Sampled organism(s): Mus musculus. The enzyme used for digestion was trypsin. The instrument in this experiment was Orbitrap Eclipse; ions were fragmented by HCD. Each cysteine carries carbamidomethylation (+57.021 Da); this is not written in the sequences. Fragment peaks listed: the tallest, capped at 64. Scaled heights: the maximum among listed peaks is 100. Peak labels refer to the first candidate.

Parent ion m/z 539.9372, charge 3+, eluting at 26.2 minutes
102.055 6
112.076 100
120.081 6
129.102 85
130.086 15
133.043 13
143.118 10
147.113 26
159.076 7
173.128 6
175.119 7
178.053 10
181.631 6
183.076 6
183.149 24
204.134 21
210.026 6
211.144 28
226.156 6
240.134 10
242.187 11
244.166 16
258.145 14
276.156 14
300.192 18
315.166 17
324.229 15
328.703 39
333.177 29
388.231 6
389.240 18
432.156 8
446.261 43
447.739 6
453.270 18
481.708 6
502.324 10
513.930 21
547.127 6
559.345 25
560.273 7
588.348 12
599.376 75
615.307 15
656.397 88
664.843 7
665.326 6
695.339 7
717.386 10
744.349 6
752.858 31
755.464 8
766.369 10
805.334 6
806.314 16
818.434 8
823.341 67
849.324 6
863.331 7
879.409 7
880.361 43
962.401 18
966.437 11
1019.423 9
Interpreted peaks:
147.113: y1 +K
276.156: y2 +T[Formyl]
389.240: y3 +I
502.324: y4 +I
599.376: y5 +P
300.192: y5++
258.145: b2 +KE
1019.423: b8
129.102: y1-H2O
130.086: y1-NH3
240.134: b2-H2O
102.055: Imm-E
133.043: Imm-C(cam)
Suggested sequence: KELENMCNPIIT[Formyl]K, probability 90%
PTMs: formylation on T12
Cleavages seen: 6 of 12
Stretches of unproven order: K1-E2, L3-N8